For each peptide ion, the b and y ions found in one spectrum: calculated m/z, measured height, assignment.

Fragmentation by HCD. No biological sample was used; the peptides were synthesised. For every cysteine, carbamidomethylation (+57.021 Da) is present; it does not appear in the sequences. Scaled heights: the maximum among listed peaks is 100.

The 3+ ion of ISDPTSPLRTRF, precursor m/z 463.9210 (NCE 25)
201.123	9	b2
316.150	3	b3
489.280	3	y8(2+)
537.806	100	y9(2+)
595.320	51	y10(2+)
638.836	95	y11(2+)

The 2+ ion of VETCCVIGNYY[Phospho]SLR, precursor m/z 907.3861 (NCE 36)
175.119	19	y1
229.118	24	b2
288.203	3	y2
330.166	9	b3
375.235	8	y3
490.197	2	b4
618.265	7	y4
650.227	2	b5
781.328	13	y5
895.371	14	y6
952.392	100	y7
1065.476	71	y8
1164.545	21	y9
1324.576	10	y10

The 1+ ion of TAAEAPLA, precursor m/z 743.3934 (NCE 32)
173.092	15	b2
203.139	10	y2
244.129	14	b3
300.192	100	y3
371.229	20	y4
373.172	24	b4
444.209	13	b5
541.262	5	b6

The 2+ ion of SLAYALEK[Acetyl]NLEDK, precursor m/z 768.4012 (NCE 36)
147.113	8	y1
201.123	100	b2
262.140	22	y2
272.160	60	b3
391.182	11	y3
435.224	5	b4
504.266	19	y4
506.261	4	b5
618.309	26	y5
788.415	34	y6
917.457	31	y7
1030.542	33	y8
1101.579	37	y9
1264.642	13	y10
1335.679	10	y11

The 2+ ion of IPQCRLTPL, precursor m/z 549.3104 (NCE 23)
211.144	4	b2
229.155	41	y2
330.202	2	y3
435.237	12	b7(2+)
444.242	5	y7(2+)
483.763	5	b8(2+)
492.768	100	y8(2+)
759.418	4	y6
768.419	2	b6
869.466	37	b7
887.477	11	y7
984.530	10	y8

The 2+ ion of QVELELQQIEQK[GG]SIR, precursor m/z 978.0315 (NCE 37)
175.119	36	y1
228.134	45	b2
288.203	11	y2
357.177	61	b3
375.235	35	y3
470.261	14	b4
599.304	17	b5
617.373	31	y4
712.388	6	b6
745.432	64	y5
840.446	2	b7
874.474	89	y6
987.558	80	y7
1115.617	87	y8
1243.675	100	y9
1356.759	92	y10
1485.802	55	y11
1598.886	29	y12
1727.929	27	y13

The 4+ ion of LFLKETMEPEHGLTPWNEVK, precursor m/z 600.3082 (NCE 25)
147.113	5	y1
246.181	10	y2
261.160	29	b2
374.244	2	b3
375.224	2	y3
386.703	39	y6(2+)
432.238	4	b7(2+)
437.227	6	y7(2+)
469.574	2	y12(3+)
471.567	2	b12(3+)
489.267	19	y4
496.760	8	b8(2+)
509.262	2	b13(3+)
542.945	5	b14(3+)
590.809	8	y10(2+)
631.381	1	b5
655.330	1	y11(2+)
675.346	14	y5
675.663	15	y17(3+)
678.337	2	b11(2+)
703.857	68	y12(2+)
706.848	7	b12(2+)
713.358	100	y18(3+)
732.429	12	b6
751.373	1	b19(3+)
762.381	73	y19(3+)
763.390	46	b13(2+)
768.378	18	y13(2+)
772.399	40	y6
813.913	30	b14(2+)
833.898	6	y14(2+)
863.470	10	b7
873.446	8	y7
884.422	6	y15(2+)
948.943	20	y16(2+)
955.479	2	b16(2+)
986.531	1	y8
992.512	5	b8
1012.991	2	y17(2+)
1043.552	5	y9

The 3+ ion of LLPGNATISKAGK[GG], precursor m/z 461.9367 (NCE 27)
227.175	24	b2
261.156	4	y1
318.177	5	y2
389.214	6	y3
445.259	1	y8(2+)
517.309	5	y4
530.791	2	y10(2+)
579.317	100	y11(2+)
604.341	23	y5
635.859	2	y12(2+)
717.425	14	y6
818.473	15	y7
889.510	5	y8
1003.553	4	y9
1060.575	4	y10

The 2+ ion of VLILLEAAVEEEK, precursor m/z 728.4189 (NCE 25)
147.113	3	y1
213.160	79	b2
276.155	6	y2
326.244	76	b3
405.198	9	y3
439.328	51	b4
509.259	3	y9(2+)
534.241	19	y4
552.412	18	b5
565.801	2	y10(2+)
622.343	16	y11(2+)
633.309	22	y5
681.455	12	b6
704.346	33	y6
752.492	8	b7
775.383	52	y7
823.529	10	b8
904.426	100	y8
922.597	6	b9
1017.510	99	y9
1051.640	3	b10
1130.594	84	y10
1243.678	46	y11
1356.762	3	y12

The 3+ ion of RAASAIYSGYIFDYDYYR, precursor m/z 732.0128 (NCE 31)
175.119	18	y1
338.182	4	y2
367.203	9	b7(2+)
410.719	3	b8(2+)
439.230	4	b9(2+)
457.252	12	b5
501.246	29	y3
570.336	56	b6
616.273	11	y4
733.399	21	b7
779.336	55	y5
820.431	11	b8
877.453	94	b9
894.363	60	y6
1040.516	75	b10
1041.431	100	y7
1153.600	12	b11
1154.515	31	y8
1317.579	4	y9
1374.600	3	y10

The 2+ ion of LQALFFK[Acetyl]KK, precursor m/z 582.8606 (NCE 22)
147.113	7	y1
242.150	62	b2
275.208	2	y2
313.187	26	b3
426.271	10	b4
445.313	5	y3
462.289	22	y7(2+)
526.319	27	y8(2+)
573.340	5	b5
592.382	18	y4
739.450	37	y5
852.534	23	y6
890.513	5	b7
923.571	100	y7
1018.608	5	b8

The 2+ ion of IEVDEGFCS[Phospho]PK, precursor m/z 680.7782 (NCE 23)
243.134	98	b2
244.166	6	y2
342.202	14	b3
411.164	4	y3
457.229	9	b4
559.715	14	y9(2+)
571.195	6	y4
624.236	12	y10(2+)
643.293	3	b6
718.263	7	y5
775.284	36	y6
904.327	18	y7
1019.354	59	y8
1118.422	100	y9
1247.465	8	y10

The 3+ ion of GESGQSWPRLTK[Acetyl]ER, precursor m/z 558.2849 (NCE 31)
175.119	2	y1
187.071	11	b2
274.103	1	b3
471.280	16	y7(2+)
564.320	9	y8(2+)
607.836	32	y9(2+)
671.865	11	y10(2+)
700.376	32	y11(2+)
743.892	100	y12(2+)